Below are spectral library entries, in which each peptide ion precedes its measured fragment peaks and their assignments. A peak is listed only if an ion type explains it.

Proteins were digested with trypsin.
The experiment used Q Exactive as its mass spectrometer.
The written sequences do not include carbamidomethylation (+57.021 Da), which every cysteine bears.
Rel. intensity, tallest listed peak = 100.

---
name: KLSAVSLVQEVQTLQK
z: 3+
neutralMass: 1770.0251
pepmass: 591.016
ms2:
  129.10: 100  # y(1)-H2O
  699.44: 64  # b(7)
  147.11: 40  # y(1)
  489.30: 40  # y(4)
  716.43: 36  # y(6)
  258.14: 35  # y(2)-NH3
  956.50: 31  # y(8)-NH3
  586.36: 28  # b(6)
  617.36: 27  # y(5)
  228.13: 27  # internal VQ
  845.47: 26  # y(7)
  973.53: 26  # y(8)
  568.34: 25  # b(6)-H2O
  201.12: 23  # internal LS
  258.11: 23  # internal QE
  798.51: 22  # b(8)
  130.09: 21  # y(1)-NH3
  275.17: 21  # y(2)
  215.14: 18  # internal TL
  681.43: 12  # b(7)-H2O
  388.25: 12  # y(3)
  499.32: 11  # b(5)
  671.44: 11  # a(7)
  357.18: 10  # internal VQE
  197.13: 9  # internal TL-H2O
  1055.61: 9  # b(10)
Confidence in the match: high, 99%

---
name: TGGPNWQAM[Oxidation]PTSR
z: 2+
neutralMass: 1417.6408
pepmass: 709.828
ms2:
  460.25: 100  # y(4)
  928.46: 86  # y(8)-CH4SO
  678.32: 74  # y(6)
  806.38: 41  # y(7)
  742.39: 39  # y(7)-CH4SO
  614.32: 35  # y(6)-CH4SO
  992.46: 30  # y(8)
  175.12: 30  # y(1)
  607.29: 27  # y(5)
  101.07: 27  # imm Q
Confidence in the match: high, 99%